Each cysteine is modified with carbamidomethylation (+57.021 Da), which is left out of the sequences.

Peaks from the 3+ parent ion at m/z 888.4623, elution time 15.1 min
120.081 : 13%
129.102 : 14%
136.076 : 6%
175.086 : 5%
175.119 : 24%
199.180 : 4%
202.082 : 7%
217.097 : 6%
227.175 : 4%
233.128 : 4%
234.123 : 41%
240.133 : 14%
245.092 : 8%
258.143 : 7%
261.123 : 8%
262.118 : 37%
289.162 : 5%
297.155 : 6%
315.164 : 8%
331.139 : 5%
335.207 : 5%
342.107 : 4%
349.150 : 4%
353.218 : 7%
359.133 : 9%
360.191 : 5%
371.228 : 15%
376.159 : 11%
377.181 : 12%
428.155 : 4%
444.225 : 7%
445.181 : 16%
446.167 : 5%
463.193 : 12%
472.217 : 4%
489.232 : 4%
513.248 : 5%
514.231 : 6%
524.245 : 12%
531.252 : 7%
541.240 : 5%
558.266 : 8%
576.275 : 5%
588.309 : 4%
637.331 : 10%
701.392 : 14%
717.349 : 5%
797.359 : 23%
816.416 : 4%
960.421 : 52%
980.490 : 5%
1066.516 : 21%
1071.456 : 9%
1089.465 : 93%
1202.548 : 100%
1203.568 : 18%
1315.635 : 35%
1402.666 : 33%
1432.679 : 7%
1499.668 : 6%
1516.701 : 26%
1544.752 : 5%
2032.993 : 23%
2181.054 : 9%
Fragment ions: 120.081 is immonium F, 136.076 is immonium Y, 175.119 is y1+, 240.133 is b2-H2O+, 258.143 is b2+, 289.162 is y2+, 353.218 is b3-H2O+, 360.191 is PYV internal, 371.228 is b3+, 489.232 is PYVE internal, 588.309 is y5+, 701.392 is y6+, 816.416 is y7+, 1066.516 is y9+, 1203.568 is y10+, 1544.752 is y13+, 2032.993 is y17+
Match: EKLIFPYVELDLHSYDLGIENR
Match probability: 99%
Elemental formula: C123H187N29O37
Theoretical neutral mass: 2662.3643 Da
Measured neutral mass: 2662.365 Da
Residues the ladder does not order: E1-K2, I4-F5, P6-E9, L10-L12, S14-Y15, G18-E20

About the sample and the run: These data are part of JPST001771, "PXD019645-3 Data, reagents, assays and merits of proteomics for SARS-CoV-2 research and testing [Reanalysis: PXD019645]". Cleaved with trypsin. Recorded on Orbitrap Fusion Lumos.